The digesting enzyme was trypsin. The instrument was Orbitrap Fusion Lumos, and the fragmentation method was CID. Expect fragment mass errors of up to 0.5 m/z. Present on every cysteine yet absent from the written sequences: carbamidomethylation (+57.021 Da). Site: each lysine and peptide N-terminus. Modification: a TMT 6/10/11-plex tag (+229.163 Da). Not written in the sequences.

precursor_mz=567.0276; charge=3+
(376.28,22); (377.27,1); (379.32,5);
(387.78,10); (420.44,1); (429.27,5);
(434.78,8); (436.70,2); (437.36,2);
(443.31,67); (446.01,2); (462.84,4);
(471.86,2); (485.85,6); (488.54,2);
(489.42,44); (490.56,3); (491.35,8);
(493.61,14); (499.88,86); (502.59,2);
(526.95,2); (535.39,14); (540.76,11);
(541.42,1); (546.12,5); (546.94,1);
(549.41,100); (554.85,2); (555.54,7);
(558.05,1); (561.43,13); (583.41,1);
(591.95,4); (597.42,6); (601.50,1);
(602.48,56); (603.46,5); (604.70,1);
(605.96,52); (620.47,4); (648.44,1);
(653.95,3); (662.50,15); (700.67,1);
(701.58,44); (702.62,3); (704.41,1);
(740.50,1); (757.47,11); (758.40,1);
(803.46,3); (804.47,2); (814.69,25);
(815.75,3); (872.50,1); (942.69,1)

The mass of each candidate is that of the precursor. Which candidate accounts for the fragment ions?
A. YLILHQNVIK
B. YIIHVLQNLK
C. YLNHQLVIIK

The peptide is YLNHQLVIIK (C).

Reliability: 0.99
Interpreted peaks: 376.28 y1; 377.27 y1 13C; 379.32 b4++; 443.31 b5++; 471.86 y6++; 489.42 y2; 490.56 y2 13C; 499.88 b6++; 549.41 b7++; 561.43 p-H2O+++; 602.48 y3; 605.96 b8++; 620.47 b3; 662.50 b9++; 701.58 y4; 702.62 y4 13C; 757.47 b4; 758.40 b4 13C; 814.69 y5; 815.75 y5 13C